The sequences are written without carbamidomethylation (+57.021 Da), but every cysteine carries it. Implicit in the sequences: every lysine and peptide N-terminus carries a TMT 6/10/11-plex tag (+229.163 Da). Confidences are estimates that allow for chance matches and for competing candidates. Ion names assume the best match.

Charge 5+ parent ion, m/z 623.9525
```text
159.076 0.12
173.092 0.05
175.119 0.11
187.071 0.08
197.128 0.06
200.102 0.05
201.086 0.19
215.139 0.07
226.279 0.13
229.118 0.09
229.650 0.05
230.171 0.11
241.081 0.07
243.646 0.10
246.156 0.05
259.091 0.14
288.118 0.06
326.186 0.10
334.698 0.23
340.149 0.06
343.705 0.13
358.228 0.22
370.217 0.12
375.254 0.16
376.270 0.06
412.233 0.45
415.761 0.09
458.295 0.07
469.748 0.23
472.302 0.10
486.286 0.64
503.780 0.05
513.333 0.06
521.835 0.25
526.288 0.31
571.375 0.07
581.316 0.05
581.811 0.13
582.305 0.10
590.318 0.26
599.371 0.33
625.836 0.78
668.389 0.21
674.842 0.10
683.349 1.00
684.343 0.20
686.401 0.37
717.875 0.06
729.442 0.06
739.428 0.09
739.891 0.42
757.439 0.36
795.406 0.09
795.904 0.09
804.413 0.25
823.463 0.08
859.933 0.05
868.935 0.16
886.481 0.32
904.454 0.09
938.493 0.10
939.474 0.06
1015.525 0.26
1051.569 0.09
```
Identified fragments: 230.171 tag ion, 376.270 y1, 415.761 b3^2, 472.302 b4^2, 503.780 y6^2, 513.333 y2, 521.835 b5^2, 717.875 y10^2
Assignment: KNEIVPIDSNLDAEILQDHHK 90%
Molecular formula: C129[13C]12H230N33[15N]3O42
Precursor error: -0.7 ppm
Share of listed intensity explained: 7%
Protein: Nesprin-1 (SYNE1, Q8NF91)
Measured neutral mass: 3114.726 Da

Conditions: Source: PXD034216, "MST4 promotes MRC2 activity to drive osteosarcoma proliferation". The origin of the sample is Homo sapiens. Recorded for this sample: strain: SaOS-2; material: osteosarcoma cells; tmt mix: MST4 overexpression and empty vector control, three replicates each. Protein cleavage by trypsin. Mass spectrometer: Orbitrap Fusion. Fragmentation method: HCD.